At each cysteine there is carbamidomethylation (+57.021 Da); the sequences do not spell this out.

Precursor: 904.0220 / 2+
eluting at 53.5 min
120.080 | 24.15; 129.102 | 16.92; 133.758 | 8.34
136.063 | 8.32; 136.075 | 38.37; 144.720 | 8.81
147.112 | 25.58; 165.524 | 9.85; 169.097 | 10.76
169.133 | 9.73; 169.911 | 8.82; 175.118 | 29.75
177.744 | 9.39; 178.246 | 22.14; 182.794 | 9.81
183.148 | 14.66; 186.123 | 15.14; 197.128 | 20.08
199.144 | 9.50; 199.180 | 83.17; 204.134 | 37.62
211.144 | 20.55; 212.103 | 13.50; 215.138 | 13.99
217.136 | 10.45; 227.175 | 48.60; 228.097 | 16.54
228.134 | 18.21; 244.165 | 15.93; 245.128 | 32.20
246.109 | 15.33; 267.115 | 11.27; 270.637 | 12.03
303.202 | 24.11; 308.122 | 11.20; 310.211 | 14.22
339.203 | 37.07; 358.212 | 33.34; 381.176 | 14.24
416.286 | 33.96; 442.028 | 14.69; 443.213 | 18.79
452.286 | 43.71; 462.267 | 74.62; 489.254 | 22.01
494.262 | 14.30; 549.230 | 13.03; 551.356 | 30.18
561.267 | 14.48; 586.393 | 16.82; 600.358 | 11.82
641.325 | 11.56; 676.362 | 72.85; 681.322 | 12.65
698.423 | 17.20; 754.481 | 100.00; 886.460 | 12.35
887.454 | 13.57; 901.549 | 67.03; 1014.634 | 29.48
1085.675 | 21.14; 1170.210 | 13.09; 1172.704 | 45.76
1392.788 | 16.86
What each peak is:
y1 +K 147.112
y2 +G 204.134
y3 +V 303.202
y4 +L 416.286
y6 +GI 586.393
y8 +PA 754.481
y9 +F 901.549
y10 +I 1014.634
y11 +A 1085.675
y12 +S 1172.704
y14 +GY 1392.788
b2 +II 227.175
y1-H2O 129.102
y2-H2O 186.123
b3-H2O 310.211
a2 199.180
int PA 169.097
int IT-H2O 197.128
int IT 215.138
int TSG-H2O 228.097
int FP 245.128
int TSG 246.109
int SGY 308.122
int PAGI 339.203
int IFP 358.212
int PAGIL 452.286
int PAGILV 551.356
immonium F 120.080
immonium Y 136.075
Best match: IITSGYSAIFPAGILVGK
Estimated confidence: near certain
Not ruled out: none close
Modified residues: none
Formula: C86H139N19O23
Theoretical neutral mass: 1806.0291 Da
Error: +0.2 ppm
Backbone bonds with an ion: 12 of 17

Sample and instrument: Source species: Prevotella intermedia ATCC 25611 = DSM 20706. Sample details: strain: ATCC 25611; medium: brain-heart infusion and tryptic soy broth with hemin, vitamin K and cysteine; time: 24 h growth. Enzyme used for proteolysis: trypsin. The mass spectrometer was Orbitrap Fusion Lumos.